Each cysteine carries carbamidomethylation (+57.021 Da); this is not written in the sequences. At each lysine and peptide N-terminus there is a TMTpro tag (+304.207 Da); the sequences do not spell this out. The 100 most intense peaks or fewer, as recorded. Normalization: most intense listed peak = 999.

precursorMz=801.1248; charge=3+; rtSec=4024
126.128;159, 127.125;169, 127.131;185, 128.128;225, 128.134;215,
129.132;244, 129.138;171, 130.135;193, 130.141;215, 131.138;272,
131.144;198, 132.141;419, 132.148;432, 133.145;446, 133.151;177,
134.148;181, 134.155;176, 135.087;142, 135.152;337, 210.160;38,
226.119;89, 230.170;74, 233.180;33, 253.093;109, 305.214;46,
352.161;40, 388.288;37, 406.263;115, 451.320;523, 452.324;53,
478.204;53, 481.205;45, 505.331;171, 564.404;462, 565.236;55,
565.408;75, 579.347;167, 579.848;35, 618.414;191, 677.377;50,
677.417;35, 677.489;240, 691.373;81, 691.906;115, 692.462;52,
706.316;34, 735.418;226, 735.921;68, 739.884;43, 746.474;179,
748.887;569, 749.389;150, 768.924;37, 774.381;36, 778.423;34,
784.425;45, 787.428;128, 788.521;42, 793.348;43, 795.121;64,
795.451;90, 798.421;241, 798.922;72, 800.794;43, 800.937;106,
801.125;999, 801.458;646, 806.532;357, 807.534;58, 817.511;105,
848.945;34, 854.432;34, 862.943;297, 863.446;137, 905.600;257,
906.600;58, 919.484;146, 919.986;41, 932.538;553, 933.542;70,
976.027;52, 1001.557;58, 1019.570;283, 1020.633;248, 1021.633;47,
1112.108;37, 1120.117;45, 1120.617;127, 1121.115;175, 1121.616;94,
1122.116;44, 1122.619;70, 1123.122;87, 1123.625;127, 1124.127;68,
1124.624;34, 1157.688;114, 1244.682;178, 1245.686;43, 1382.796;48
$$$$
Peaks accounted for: 126.13 tag reporter, 127.13 tag reporter, 127.13 tag reporter, 128.13 tag reporter, 128.13 tag reporter, 129.13 tag reporter, 129.14 tag reporter, 130.14 tag reporter, 130.14 tag reporter, 131.14 tag reporter, 131.14 tag reporter, 132.14 tag reporter, 132.15 tag reporter, 133.15 tag reporter, 133.15 tag reporter, 134.15 tag reporter, 134.16 tag reporter, 135.15 tag reporter, 226.12 internal-PQ, 253.09 internal-HD, 305.21 whole tag, 352.16 internal-HDV, 406.26 b1, 451.32 y1, 452.32 y1 isotope, 478.20 internal-PQHD, 481.21 internal-HDVE, 505.33 b2, 564.40 y2, 565.41 y2 isotope, 579.35 y7^2, 579.85 y7^2 isotope, 618.41 b3, 677.49 y3, 691.37 b10^2, 691.91 y9^2, 706.32 internal-PQHDVE, 735.42 y10^2, 735.92 y10^2 isotope, 739.88 b11-18^2, 746.47 b4, 748.89 b11^2, 749.39 b11^2 isotope, 784.43 y11-17^2, 788.52 y4-18, 795.12 precursor-18^3, 795.45 precursor-18^3 isotope, 798.42 b12^2, 798.92 b12^2 isotope, 801.13 precursor^3, 801.46 precursor^3 isotope, 806.53 y4, 807.53 y4 isotope, 817.51 b5, 854.43 b13-17^2, 862.94 b13^2, 863.45 b13^2 isotope, 905.60 y5, 906.60 y5 isotope, 919.48 b14^2, 919.99 b14^2 isotope, 932.54 b6, 933.54 b6 isotope, 976.03 b15^2, 1001.56 b7-18, 1019.57 b7, 1020.63 y6, 1021.63 y6 isotope, 1157.69 y7, 1244.68 b9, 1245.69 b9 isotope, 1382.80 y9
Proposed sequence: TVLQADSPQHDVEILK (99%)
Precursor mass error: +0.7 ppm
Source protein: Intermembrane lipid transfer protein VPS13C (Vps13c, Q8BX70)
Species: Mus musculus
Observed mass: 2400.353 Da
Order taken from the database: P8-Q9

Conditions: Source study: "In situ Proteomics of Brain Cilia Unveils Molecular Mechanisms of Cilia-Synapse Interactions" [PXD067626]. The sample was obtained from Mus musculus. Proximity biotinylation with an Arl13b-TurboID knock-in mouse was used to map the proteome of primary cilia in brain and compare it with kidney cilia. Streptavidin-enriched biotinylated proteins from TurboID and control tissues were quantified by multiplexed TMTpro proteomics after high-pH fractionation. The sample: extract: streptavidin-enriched biotinylated proteins; fraction: fraction 5. Protein cleavage by trypsin. Fragmentation used: HCD.